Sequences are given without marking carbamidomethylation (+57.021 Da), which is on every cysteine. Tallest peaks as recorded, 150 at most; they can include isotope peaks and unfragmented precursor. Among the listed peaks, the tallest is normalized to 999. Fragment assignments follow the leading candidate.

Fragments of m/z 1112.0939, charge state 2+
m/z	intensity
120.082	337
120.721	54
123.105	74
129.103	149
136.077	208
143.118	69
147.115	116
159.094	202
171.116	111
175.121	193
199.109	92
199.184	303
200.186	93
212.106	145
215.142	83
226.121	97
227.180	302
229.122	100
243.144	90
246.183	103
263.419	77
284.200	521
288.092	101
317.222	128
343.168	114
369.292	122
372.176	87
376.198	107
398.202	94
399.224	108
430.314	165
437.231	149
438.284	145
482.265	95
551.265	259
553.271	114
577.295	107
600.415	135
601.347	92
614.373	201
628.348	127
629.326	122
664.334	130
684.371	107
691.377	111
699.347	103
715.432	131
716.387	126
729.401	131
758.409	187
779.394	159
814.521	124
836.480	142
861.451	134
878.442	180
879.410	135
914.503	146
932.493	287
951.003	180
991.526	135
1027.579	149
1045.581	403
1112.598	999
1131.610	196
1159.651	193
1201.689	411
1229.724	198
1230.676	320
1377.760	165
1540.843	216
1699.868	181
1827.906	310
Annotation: 147.115 (y1); 246.183 (y2); 317.222 (y3); 600.415 (y6); 1159.651 (y11); 1377.760 (y13); 227.180 (b2); 284.200 (b3); 129.103 (y1-H2O); 199.184 (a2); 120.082 (imm F); 136.077 (imm Y); 200.186 (a2 isotope)
Best match: IIGINGDYFAN[Deamidated]MVVDAVLAVK (confidence 0.80)
Precursor neutral mass: 2222.173 Da

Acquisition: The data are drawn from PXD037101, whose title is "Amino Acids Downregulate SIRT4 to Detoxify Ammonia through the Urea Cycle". Sample origin: Mus musculus. The sample: material: liver; extract: carbamyl-lysine peptide immunoenrichment. Digestion of the proteins employed trypsin. Instrument: Orbitrap Fusion Lumos; fragmentation: HCD.